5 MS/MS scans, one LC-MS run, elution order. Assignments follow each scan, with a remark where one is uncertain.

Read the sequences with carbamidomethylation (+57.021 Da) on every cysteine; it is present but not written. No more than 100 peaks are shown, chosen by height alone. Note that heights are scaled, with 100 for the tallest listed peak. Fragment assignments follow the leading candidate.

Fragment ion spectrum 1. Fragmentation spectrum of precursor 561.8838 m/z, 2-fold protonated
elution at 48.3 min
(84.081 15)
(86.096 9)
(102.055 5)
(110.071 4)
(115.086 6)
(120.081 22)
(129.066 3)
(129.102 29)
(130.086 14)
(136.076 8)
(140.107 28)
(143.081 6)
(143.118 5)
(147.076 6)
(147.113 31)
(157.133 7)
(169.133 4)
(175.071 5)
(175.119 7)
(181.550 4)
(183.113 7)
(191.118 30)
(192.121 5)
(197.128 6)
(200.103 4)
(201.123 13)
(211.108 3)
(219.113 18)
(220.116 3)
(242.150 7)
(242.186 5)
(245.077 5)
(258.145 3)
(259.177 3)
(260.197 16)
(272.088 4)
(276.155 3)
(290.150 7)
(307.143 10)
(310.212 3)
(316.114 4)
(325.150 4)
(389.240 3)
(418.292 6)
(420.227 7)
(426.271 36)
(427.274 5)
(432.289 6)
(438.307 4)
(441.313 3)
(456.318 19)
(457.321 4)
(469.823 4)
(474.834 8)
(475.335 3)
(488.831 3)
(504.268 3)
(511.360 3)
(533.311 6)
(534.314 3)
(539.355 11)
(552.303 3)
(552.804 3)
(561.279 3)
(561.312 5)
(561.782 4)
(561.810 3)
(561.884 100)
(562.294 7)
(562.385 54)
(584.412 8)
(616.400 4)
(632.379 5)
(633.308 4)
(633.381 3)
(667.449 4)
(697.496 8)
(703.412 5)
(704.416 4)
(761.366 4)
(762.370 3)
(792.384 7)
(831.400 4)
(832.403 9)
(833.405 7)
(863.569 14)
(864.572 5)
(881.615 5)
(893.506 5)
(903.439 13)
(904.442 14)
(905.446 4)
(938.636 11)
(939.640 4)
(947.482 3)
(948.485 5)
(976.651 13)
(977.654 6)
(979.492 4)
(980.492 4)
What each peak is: 84.081 -> imm(K-NH3), 86.096 -> imm(L/I), 129.102 -> y1-H2O, 130.086 -> y1-NH3, 147.113 -> y1, 157.133 -> a1, 242.150 -> b2, 242.186 -> y2-H2O, 260.197 -> y2, 310.212 -> int PVI, 426.271 -> b3, 427.274 -> b3 M+1, 432.289 -> b7^2, 438.307 -> y4-H2O, 441.313 -> y7^2, 456.318 -> y4, 457.321 -> y4 M+1, 469.823 -> y8^2, 488.831 -> b8^2, 511.360 -> a4, 539.355 -> b4, 561.884 -> p^2, 562.385 -> p^2 M+1, 584.412 -> y5, 667.449 -> b5, 697.496 -> y6, 863.569 -> b7, 864.572 -> b7 M+1, 881.615 -> y7, 938.636 -> y8, 939.640 -> y8 M+1, 976.651 -> b8, 977.654 -> b8 M+1
Peptide matches:
1. K[Propionyl]GK[Propionyl]LKPVIK - high

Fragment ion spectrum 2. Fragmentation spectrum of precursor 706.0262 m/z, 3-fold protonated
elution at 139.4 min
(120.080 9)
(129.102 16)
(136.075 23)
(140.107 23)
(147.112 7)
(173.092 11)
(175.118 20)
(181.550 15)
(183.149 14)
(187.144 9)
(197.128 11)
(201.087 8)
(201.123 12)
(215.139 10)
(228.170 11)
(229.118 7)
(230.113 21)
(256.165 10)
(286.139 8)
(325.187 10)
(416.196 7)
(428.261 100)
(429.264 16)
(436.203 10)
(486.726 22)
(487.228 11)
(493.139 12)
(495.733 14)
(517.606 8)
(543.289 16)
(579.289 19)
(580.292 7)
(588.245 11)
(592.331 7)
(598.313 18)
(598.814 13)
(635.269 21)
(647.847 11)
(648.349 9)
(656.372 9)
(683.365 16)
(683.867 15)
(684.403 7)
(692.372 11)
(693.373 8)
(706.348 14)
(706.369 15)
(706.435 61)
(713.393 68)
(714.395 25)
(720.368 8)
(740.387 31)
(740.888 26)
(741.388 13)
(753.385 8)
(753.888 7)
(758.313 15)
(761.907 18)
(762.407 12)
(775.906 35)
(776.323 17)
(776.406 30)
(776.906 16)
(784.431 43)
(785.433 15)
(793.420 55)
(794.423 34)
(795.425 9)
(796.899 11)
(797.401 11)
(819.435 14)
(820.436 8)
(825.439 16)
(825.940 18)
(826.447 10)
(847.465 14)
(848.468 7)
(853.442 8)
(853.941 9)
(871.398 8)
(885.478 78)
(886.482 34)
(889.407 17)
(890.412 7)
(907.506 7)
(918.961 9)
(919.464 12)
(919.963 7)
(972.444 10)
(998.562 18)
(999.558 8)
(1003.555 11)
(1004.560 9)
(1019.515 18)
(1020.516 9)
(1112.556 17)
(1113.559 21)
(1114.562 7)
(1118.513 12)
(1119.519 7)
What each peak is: 173.092 -> int TA, 175.118 -> y1, 187.144 -> int TL-CO, 197.128 -> int PV, 201.123 -> int LD-CO, 215.139 -> int TL, 228.170 -> a2, 229.118 -> int LD, 230.113 -> int TQ, 256.165 -> b2, 286.139 -> int GLD, 416.196 -> b3, 428.261 -> y4, 429.264 -> y4 M+1, 436.203 -> b8-H2O^2, 486.726 -> b9-H2O^2, 487.228 -> b9-H2O^2 M+1, 495.733 -> b9^2, 543.289 -> y5, 588.245 -> b5, 656.372 -> y6, 713.393 -> y7, 714.395 -> y7 M+1, 758.313 -> b7-H2O, 776.323 -> b7, 784.431 -> y8, 785.433 -> y8 M+1, 871.398 -> b8-H2O, 885.478 -> y9, 886.482 -> y9 M+1, 889.407 -> b8, 890.412 -> b8 M+1, 972.444 -> b9-H2O, 998.562 -> y10, 999.558 -> y10 M+1, 1118.513 -> b10, 1119.519 -> b10 M+1
Peptide matches:
1. [Propionyl]-KACGDSTLTQITAGLDPVGR - very low
2. K[Propionyl]ACGDSTLTQITAGLDPVGR - very low
The doubt is over which residue is modified.

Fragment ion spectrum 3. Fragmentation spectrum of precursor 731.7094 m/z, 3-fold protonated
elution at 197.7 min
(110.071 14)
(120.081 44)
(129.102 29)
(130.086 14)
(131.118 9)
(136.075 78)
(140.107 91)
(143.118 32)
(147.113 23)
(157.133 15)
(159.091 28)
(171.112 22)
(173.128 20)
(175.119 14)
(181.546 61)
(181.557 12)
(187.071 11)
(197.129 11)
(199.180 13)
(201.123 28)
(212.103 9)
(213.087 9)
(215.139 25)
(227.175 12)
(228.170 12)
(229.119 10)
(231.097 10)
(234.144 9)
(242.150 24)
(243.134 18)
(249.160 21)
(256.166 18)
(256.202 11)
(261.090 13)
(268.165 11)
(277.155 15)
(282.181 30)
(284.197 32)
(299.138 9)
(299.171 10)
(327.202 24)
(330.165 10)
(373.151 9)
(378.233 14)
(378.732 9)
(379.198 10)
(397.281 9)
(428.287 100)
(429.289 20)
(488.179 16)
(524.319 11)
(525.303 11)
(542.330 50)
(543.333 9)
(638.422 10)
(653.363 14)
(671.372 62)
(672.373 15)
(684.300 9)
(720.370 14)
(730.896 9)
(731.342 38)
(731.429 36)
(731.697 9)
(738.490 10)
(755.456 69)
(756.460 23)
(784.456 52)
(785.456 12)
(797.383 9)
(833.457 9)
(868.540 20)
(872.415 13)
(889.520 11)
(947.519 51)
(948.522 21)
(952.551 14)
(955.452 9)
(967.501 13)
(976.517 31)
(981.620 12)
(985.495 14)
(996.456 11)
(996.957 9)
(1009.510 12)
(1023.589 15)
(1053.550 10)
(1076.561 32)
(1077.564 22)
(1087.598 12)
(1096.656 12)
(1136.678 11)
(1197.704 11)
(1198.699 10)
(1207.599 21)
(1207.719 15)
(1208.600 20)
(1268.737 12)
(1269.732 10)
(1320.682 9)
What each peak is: 129.102 -> y1-H2O, 130.086 -> y1-NH3, 136.075 -> imm(Y), 143.118 -> a2, 147.113 -> y1, 159.091 -> imm(W), 171.112 -> b2, 256.202 -> a3, 284.197 -> b3, 330.165 -> int DTL, 373.151 -> int WGE, 428.287 -> y3, 429.289 -> y3 M+1, 488.179 -> int WGED, 524.319 -> y4-H2O, 525.303 -> y4-NH3, 542.330 -> y4, 543.333 -> y4 M+1, 653.363 -> y5-H2O, 671.372 -> y5, 672.373 -> y5 M+1, 784.456 -> y6, 785.456 -> y6 M+1, 872.415 -> b8, 947.519 -> y7, 948.522 -> y7 M+1, 985.495 -> b9, 1076.561 -> y8, 1077.564 -> y8 M+1, 1207.599 -> y9, 1208.600 -> y9 M+1, 1320.682 -> y10
Peptide matches:
1. GIIWGEDTLMEYLENPK[Propionyl]K isolated at M+1 - high

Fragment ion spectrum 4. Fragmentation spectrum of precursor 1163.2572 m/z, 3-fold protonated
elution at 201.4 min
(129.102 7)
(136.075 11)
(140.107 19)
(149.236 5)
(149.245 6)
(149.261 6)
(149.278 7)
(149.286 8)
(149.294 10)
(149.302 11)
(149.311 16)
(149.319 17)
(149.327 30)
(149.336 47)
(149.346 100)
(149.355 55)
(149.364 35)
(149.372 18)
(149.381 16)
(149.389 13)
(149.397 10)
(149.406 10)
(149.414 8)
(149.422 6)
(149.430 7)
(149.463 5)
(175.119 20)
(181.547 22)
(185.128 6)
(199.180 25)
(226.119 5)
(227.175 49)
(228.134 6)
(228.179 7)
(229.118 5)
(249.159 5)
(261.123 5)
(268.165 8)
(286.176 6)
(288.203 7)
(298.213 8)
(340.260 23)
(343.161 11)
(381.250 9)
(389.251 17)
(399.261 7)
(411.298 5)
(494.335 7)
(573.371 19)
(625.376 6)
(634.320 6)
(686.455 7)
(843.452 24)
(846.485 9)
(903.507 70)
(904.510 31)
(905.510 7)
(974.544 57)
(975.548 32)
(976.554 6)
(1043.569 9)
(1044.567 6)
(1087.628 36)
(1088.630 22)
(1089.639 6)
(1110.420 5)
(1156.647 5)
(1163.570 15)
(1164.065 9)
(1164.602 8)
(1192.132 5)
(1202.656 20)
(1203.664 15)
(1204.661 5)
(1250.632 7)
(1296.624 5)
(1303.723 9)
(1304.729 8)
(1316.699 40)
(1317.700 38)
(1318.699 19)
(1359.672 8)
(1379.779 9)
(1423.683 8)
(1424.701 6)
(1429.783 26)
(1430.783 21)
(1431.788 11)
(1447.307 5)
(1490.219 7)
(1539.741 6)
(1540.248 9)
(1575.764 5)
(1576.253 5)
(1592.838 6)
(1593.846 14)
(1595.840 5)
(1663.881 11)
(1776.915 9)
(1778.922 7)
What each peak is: 136.075 -> imm(Y), 175.119 -> y1, 199.180 -> a2, 227.175 -> b2, 228.179 -> b2 M+1, 268.165 -> int LAT-H2O, 286.176 -> int LAT, 288.203 -> y2, 298.213 -> int LLA, 340.260 -> b3, 343.161 -> int LND, 381.250 -> int IK[Propionyl]T-H2O, 389.251 -> y3, 399.261 -> int IK[Propionyl]T, 411.298 -> b4, 494.335 -> b5-H2O, 573.371 -> y4, 625.376 -> b6-H2O, 686.455 -> y5, 846.485 -> y6, 903.507 -> y7, 904.510 -> y7 M+1, 905.510 -> y7 M+2, 974.544 -> y8, 975.548 -> y8 M+1, 976.554 -> y8 M+2, 1087.628 -> y9, 1088.630 -> y9 M+1, 1089.639 -> y9 M+2, 1192.132 -> y21^2, 1202.656 -> y10, 1203.664 -> y10 M+1, 1204.661 -> y10 M+2, 1316.699 -> y11, 1317.700 -> y11 M+1, 1318.699 -> y11 M+2, 1429.783 -> y12, 1430.783 -> y12 M+1, 1431.788 -> y12 M+2, 1592.838 -> y13, 1663.881 -> y14
Peptide matches:
1. LLLATMESMN[Deamidated]GGKLYSNAYLNDLAGCIK[Propionyl]TLR - moderate
2. LLLATMESMNGGKLYSN[Deamidated]AYLNDLAGCIK[Propionyl]TLR - very low

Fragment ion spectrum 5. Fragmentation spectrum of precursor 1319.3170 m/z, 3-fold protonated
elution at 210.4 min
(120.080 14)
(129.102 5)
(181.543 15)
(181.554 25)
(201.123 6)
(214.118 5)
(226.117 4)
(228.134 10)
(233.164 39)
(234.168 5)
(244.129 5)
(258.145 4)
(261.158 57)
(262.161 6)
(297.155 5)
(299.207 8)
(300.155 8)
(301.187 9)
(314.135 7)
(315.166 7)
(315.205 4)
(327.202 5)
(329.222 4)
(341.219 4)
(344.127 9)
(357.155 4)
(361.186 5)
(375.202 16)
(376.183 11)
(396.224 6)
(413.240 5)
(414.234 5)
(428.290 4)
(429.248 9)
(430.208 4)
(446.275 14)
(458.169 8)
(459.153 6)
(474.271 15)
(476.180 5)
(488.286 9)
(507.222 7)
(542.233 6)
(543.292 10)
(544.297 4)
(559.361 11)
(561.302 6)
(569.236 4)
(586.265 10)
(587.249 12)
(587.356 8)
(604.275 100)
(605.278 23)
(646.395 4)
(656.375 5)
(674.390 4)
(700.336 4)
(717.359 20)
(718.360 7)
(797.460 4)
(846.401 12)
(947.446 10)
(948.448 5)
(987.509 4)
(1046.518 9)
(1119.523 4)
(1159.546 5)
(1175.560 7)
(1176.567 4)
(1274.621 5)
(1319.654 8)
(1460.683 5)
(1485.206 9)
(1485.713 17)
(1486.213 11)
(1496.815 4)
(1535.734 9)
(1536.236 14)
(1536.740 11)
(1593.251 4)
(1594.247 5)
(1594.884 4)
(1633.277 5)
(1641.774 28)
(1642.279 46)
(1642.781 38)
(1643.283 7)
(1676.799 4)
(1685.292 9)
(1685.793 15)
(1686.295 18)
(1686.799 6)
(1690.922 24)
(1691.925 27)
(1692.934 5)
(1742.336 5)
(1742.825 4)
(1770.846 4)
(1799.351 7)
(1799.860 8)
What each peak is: 120.080 -> imm(F), 129.102 -> y1-H2O, 201.123 -> int LS, 214.118 -> int VGG, 228.134 -> int GGL, 233.164 -> a2, 234.168 -> a2 M+1, 244.129 -> y2-NH3, 258.145 -> int GLS, 261.158 -> b2, 262.161 -> b2 M+1, 314.135 -> int PDT, 315.166 -> int GGLS, 327.202 -> int VGGL, 344.127 -> int PMD, 361.186 -> int FVGG, 376.183 -> y3, 446.275 -> a5, 458.169 -> int PMDN, 474.271 -> b5, 507.222 -> y4, 559.361 -> a6, 586.265 -> y5-H2O, 587.249 -> y5-NH3, 587.356 -> b6, 604.275 -> y5, 605.278 -> y5 M+1, 646.395 -> a7, 656.375 -> b7-H2O, 674.390 -> b7, 700.336 -> y6-NH3, 717.359 -> y6, 718.360 -> y6 M+1, 846.401 -> y7, 987.509 -> b10, 1046.518 -> y9, 1175.560 -> y10, 1176.567 -> y10 M+1, 1274.621 -> y11, 1460.683 -> y13, 1485.206 -> y25^2, 1485.713 -> y25^2 M+1, 1486.213 -> y25^2 M+2, 1535.734 -> y26^2, 1536.236 -> y26^2 M+1, 1536.740 -> y26^2 M+2, 1593.251 -> y27^2, 1633.277 -> y28-NH3^2, 1641.774 -> y28^2, 1642.279 -> y28^2 M+1, 1642.781 -> y28^2 M+2, 1643.283 -> y28^2 M+3, 1685.292 -> y29^2, 1685.793 -> y29^2 M+1, 1686.295 -> y29^2 M+2, 1686.799 -> y29^2 M+3
Peptide matches:
1. IFVGGLSPDTPEEK[Propionyl]IREYFGGFGEVESIELPMDNK - moderate

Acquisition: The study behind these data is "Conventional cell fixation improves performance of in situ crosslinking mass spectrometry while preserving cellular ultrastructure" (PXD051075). The study covers Escherichia coli and Homo sapiens. Conditions of this sample: strain: A549; material: cells; treatment: no fixation; dose: 1 mM labeling reagent; time: 30 min labeling; medium: Ham's F-12K with 10% FBS. enzyme=trypsin. MS instrument: Orbitrap Eclipse | fragmentation: HCD.